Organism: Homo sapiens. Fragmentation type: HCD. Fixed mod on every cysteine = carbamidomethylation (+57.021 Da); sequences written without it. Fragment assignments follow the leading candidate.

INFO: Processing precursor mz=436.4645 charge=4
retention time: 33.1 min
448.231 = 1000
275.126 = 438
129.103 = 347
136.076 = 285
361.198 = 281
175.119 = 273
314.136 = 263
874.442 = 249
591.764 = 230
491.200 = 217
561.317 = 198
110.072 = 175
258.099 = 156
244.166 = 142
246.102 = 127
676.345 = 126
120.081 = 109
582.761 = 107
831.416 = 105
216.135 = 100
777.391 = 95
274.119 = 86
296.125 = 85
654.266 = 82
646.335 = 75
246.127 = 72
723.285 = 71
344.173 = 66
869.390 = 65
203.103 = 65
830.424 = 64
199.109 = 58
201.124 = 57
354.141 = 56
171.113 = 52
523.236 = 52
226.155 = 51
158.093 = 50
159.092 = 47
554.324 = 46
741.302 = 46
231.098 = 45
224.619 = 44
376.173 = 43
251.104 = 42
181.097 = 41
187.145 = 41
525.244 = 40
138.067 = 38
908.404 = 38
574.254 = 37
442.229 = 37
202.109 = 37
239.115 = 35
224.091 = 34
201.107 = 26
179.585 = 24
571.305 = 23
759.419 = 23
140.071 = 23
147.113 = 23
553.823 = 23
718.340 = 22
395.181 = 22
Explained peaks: 110.072: imm(H); 136.076: imm(Y); 138.067: b2(2+); 158.093: y1-NH3; 159.092: imm(W); 171.113: int. PT-CO; 175.119: y1; 179.585: b3-H2O(2+); 181.097: int. PT-H2O; 199.109: int. PT; 201.124: int. IS; 216.135: int. SK; 224.619: y3(2+); 226.155: int. KP; 239.115: int. HT; 246.102: b4(2+); 251.104: int. YS; 274.119: int. SW; 275.126: b2; 296.125: int. PTD-H2O; 314.136: int. PTD; 344.173: y2-NH3; 354.141: int. HTD; 361.198: y2; 376.173: b3; 442.229: int. KPTD; 448.231: y3; 491.200: b4; 525.244: b9-H2O(2+); 561.317: y4; 582.761: b10-H2O(2+); 591.764: b10(2+); 654.266: b5; 676.345: y5; 723.285: b6-H2O; 741.302: b6; 777.391: y6; 869.390: b7; 874.442: y7
Rank 1: HHTDYSKPTDISWR
ID confidence: 99%
Elemental formula: C77H111N23O24
Theoretical neutral mass: 1741.8172 Da
Backbone bonds with an ion: 12 of 13
Source protein: MANSC domain-containing protein 1 (MANSC1, Q9H8J5)
Taxon: Homo sapiens
Order not fixed by the main ion series: none